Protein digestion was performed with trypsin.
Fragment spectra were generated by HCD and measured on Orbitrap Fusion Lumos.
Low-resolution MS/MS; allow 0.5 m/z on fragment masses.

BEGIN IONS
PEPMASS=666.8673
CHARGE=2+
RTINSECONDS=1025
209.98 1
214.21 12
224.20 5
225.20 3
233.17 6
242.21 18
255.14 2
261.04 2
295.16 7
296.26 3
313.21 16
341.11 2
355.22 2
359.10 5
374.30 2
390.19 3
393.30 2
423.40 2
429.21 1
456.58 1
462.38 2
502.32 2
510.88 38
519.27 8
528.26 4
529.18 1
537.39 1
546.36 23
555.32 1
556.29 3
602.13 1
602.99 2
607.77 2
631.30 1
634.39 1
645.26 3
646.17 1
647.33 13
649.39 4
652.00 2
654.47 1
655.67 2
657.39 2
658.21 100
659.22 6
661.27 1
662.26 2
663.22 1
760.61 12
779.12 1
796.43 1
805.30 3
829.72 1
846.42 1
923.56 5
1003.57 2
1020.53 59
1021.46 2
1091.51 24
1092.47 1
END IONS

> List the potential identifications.
QLAPYLKESQR [99%]

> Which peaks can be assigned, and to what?
390.19 -> y(3); 519.27 -> y(4); 647.33 -> y(5); 760.61 -> y(6); 923.56 -> y(7); 462.38 -> y(7) 2+; 1020.53 -> y(8); 510.88 -> y(8) 2+; 1091.51 -> y(9); 546.36 -> y(9) 2+; 242.21 -> b(2); 313.21 -> b(3); 1003.57 -> y(8)-NH3; 224.20 -> b(2)-H2O; 295.16 -> b(3)-H2O; 556.29 -> b(5)-NH3; 214.21 -> a(2); 658.21 -> parent-H2O 2+; 1021.46 -> y(8) isotope; 1092.47 -> y(9) isotope